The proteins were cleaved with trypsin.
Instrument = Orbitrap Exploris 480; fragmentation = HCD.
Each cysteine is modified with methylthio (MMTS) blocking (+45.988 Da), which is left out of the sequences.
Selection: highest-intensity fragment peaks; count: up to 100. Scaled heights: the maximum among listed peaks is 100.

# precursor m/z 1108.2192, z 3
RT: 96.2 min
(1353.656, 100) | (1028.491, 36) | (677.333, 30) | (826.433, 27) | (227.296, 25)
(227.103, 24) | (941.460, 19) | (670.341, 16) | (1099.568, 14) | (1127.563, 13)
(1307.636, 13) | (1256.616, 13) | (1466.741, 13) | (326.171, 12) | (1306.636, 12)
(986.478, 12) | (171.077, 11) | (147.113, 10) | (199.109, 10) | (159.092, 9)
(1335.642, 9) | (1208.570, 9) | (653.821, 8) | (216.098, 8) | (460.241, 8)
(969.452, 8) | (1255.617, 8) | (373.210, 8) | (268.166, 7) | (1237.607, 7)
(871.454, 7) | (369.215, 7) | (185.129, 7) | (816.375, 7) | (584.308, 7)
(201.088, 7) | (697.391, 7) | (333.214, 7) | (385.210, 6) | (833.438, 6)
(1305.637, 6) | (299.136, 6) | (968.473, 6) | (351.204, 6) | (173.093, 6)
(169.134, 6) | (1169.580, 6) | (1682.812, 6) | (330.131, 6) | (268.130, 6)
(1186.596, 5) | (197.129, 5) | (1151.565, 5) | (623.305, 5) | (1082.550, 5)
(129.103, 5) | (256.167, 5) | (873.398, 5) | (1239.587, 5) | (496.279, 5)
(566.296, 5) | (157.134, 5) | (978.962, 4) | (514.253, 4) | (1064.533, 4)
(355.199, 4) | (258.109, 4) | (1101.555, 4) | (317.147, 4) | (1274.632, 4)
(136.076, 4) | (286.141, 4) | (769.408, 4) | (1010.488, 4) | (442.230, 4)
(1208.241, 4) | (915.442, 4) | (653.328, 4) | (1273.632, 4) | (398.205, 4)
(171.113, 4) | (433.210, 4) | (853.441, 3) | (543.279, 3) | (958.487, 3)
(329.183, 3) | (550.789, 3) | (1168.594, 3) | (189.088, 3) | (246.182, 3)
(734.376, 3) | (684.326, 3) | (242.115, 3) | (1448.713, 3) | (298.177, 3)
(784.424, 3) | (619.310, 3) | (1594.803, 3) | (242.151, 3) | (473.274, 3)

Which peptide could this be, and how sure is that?
1) AIAEETNSGLLSSPVATSQLPEVSN(deam)GVSSYSVK, near certain, 99%

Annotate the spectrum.
y1+ = 147.113 | y2+ = 246.182 | y3+ = 333.214 | y4+ = 496.279 | y6+ = 670.341 | y7+ = 769.408 | y8+ = 826.433 | y9+ = 941.460 | y10+ = 1028.491 | y11+ = 1127.563 | y12+ = 1256.616 | y13+ = 1353.656 | y13++ = 677.333 | y14+ = 1466.741 | y15+ = 1594.803 | b2+ = 185.129 | b3+ = 256.167 | b4+ = 385.210 | b5+ = 514.253 | b8+ = 816.375 | b9+ = 873.398 | b10+ = 986.478 | b11+ = 1099.568 | b12+ = 1186.596 | b13+ = 1273.632 | y1-H2O+ = 129.103 | y10-H2O+ = 1010.488 | y12-NH3+ = 1239.587 | y13-H2O+ = 1335.642 | b10-H2O+ = 968.473 | b10-NH3+ = 969.452 | b11-NH3+ = 1082.550 | b12-H2O+ = 1168.594 | b12-NH3+ = 1169.580 | b13-H2O+ = 1255.617 | a2+ = 157.134 | a10+ = 958.487 | internal-PV-CO = 169.134 | internal-TS-H2O = 171.077 | internal-GL = 171.113 | internal-AT = 173.093 | internal-TS = 189.088 | internal-PV = 197.129 | internal-PE-CO = 199.109 | internal-AE = 201.088 | internal-TN = 216.098 | internal-PE = 227.103 | internal-QL = 242.151 | internal-PVA = 268.166 | internal-TSQ-H2O = 299.136 | internal-TSQ = 317.147 | internal-PEV = 326.171 | internal-SQL = 329.183 | internal-AEE = 330.131 | internal-SPVA = 355.199 | internal-PVAT = 369.215 | internal-PVATSQ = 584.308 | immonium Y = 136.076 | b13+ M+1 = 1274.632

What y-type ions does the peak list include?
y1, y2, y3, y4, y6, y7, y8, y9, y10, y11, y12, y13, y14 and y15.